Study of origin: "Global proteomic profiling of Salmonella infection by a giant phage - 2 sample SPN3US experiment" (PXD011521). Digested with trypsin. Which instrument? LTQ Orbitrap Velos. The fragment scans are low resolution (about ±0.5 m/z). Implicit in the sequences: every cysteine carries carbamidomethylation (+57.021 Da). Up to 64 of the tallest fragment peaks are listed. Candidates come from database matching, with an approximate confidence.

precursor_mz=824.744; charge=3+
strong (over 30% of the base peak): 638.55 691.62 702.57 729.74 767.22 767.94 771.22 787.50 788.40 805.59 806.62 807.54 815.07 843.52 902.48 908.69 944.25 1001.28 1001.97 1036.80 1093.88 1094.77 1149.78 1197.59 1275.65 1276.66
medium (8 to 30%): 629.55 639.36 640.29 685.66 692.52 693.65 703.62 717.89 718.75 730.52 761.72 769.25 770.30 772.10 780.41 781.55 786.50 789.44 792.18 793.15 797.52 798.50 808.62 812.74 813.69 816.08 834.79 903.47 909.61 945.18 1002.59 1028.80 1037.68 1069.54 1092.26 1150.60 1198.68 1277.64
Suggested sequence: GDIDANAFQHKPYLDQQIKDR
Confidence: 65%
Other contenders: GDIDANAFQHKPYLDQQLKDR (confidence 30%)
Mass alone cannot separate the I and L versions.
What each peak is (best match):
y(10)++ 638.55
y(17)+++ 691.62
y(11)++ 702.57
b(13)++ or y(18)+++ 729.74
y(12)++ 771.22
y(6) 787.50
y(6) isotope 788.40
b(15)++ 843.52
y(7) 902.48
y(7) isotope 903.47
y(14)++ 908.69
y(15)++ 944.25
y(16)++ 1001.28
y(17)++ 1036.80
b(10) 1069.54
b(19)++ 1092.26
y(18)++ 1093.88
b(20)++ 1149.78
b(11) 1197.59
b(11) isotope 1198.68
y(10) 1275.65
y(10) isotope 1276.66